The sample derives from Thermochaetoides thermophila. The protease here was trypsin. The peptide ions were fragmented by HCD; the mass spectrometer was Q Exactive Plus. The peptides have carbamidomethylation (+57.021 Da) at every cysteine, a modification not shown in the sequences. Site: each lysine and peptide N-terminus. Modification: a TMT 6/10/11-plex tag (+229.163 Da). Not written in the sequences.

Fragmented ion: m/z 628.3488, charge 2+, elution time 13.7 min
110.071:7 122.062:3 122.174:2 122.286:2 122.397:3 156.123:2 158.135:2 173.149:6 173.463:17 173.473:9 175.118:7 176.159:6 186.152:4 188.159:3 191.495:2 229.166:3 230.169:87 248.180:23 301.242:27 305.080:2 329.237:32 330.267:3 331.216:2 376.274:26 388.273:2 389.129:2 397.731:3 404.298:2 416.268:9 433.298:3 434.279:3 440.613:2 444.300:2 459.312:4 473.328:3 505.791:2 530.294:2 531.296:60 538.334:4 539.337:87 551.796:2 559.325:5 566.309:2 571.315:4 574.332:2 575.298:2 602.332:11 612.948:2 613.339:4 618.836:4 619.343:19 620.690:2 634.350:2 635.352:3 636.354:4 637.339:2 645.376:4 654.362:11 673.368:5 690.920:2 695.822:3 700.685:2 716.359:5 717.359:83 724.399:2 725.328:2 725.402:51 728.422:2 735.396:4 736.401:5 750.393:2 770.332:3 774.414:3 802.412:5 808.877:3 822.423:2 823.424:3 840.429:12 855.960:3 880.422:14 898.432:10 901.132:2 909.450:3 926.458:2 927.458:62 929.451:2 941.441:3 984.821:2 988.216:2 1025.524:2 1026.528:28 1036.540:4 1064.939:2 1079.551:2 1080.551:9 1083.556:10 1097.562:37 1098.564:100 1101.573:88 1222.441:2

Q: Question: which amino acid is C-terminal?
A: Lysine, written K.

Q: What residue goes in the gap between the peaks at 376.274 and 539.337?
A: Gap of 163.063 observed, consistent with residue mass 163.063 for tyrosine (Y).

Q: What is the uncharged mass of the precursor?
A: 1254.683 Da; that is (m/z − 1.00728) times 2.

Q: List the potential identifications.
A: VSDADYK 99%

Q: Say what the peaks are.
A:
intact tag: 230.169
a(1): 301.242
b(1): 329.237
y(1): 376.274
a(2): 388.273
int. SDAD: 389.129
b(2): 416.268
b(3): 531.296
y(2): 539.337
b(4): 602.332
prec-H2O^2: 619.343
y(3)-H2O: 636.354
y(3)-NH3: 637.339
y(3): 654.362
b(5): 717.359
y(4): 725.402
y(5)-H2O: 822.423
y(5): 840.429
b(6): 880.422
y(6)-H2O: 909.450
y(6): 927.458

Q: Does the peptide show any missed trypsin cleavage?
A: The peptide contains none.

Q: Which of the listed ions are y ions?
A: y1, y2, y3, y4, y5 and y6.